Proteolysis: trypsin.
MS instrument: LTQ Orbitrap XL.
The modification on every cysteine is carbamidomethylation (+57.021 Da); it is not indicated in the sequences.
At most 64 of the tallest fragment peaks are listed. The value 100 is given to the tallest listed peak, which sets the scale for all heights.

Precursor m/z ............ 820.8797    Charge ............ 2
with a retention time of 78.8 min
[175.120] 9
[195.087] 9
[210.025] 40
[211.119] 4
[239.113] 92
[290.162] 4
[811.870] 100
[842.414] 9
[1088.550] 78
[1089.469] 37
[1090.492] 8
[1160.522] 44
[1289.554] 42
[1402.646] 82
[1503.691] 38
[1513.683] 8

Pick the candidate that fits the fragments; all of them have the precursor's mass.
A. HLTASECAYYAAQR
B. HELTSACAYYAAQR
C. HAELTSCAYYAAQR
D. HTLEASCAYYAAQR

The answer is D.

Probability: 99%
Interpreted peaks:
mz,ion
811.870,prec-H2O^2
239.113,b2
1402.646,y12
1160.522,y10
1289.554,y11
1503.691,y13
1089.469,y9
842.414,y7
175.120,y1
211.119,a2